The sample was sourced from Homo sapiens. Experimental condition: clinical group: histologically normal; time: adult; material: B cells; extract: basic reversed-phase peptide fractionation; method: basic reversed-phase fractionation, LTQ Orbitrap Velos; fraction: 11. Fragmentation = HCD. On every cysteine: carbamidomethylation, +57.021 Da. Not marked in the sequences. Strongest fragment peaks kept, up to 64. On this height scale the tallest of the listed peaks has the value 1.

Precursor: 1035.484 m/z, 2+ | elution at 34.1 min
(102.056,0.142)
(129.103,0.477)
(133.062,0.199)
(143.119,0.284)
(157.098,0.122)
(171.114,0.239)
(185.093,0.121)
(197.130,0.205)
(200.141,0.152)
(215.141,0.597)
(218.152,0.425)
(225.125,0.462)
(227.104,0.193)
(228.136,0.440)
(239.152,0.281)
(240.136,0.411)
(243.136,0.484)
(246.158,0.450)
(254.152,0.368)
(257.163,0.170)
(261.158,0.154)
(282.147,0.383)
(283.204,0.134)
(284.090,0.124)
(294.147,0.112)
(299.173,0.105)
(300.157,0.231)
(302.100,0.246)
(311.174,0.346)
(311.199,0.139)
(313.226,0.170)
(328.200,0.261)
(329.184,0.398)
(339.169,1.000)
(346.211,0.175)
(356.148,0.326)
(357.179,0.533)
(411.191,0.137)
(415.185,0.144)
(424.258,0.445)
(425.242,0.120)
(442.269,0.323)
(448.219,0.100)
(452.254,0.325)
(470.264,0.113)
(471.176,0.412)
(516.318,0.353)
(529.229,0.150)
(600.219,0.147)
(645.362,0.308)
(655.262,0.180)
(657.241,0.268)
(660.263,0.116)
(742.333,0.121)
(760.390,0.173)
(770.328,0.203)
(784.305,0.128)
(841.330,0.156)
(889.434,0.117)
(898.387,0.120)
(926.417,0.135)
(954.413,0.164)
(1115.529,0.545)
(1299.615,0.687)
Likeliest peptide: ELGGLEGDPSPEEDEGIQKA (99%)
Elemental formula: C86H136N22O37; Explained intensity: 69%; Bond coverage: 12 of 19; Residues whose order the peaks leave open: E1-L2, E6-D8, P9-S10, P11-E12, G16-I17, K19-A20
Marked peaks:
  102.056 a1+
  143.119 internal-LG-CO
  157.098 internal-PS-CO
  171.114 internal-LG
  185.093 internal-PS
  200.141 y2-H2O+
  215.141 a2+
  218.152 y2+
  225.125 b2-H2O+
  227.104 internal-PE
  228.136 internal-LGG
  243.136 b2+
  257.163 internal-QK
  282.147 b3-H2O+
  284.090 internal-EGD-H2O
  299.173 internal-GIQ
  300.157 b3+
  302.100 internal-EGD
  328.200 y3-H2O+
  329.184 y3-NH3+
  339.169 b4-H2O+
  346.211 y3+
  356.148 internal-PEE
  357.179 b4+
  411.191 internal-PSPE
  415.185 internal-LEGD
  442.269 y4-NH3+
  452.254 b5-H2O+
  470.264 b5+
  471.176 internal-PEED
  516.318 y5+
  600.219 internal-PEEDE
  645.362 y6+
  655.262 internal-PSPEED
  657.241 internal-PEEDEG
  760.390 y7+
  889.434 y8+
  1115.529 y10+
  1299.615 y12+